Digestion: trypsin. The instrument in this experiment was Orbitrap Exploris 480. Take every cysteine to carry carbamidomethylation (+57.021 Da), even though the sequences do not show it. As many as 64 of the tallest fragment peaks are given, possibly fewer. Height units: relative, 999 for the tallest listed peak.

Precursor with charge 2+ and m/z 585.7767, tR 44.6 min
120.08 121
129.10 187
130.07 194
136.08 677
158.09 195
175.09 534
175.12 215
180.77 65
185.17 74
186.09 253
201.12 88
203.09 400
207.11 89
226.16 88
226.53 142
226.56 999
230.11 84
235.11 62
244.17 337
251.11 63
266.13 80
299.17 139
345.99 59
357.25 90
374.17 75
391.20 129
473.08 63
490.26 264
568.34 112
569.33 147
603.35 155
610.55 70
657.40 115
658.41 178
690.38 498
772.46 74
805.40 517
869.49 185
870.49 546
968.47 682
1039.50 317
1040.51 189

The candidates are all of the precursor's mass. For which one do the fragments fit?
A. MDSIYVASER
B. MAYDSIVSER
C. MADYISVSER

B, which is MAYDSIVSER. The b and y ion matches total 3 for A, 9 for B and 7 for C.

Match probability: 0.99
Assigned peaks: imm Y = 136.08 | y1-17 = 158.09 | a2 = 175.09 | y1 = 175.12 | internal SI = 201.12 | b2 = 203.09 | internal AY-28 = 207.11 | internal AY = 235.11 | y3-17 = 374.17 | y3 = 391.20 | y4 = 490.26 | y5 = 603.35 | y6 = 690.38 | y7 = 805.40 | y8 = 968.47 | y9 = 1039.50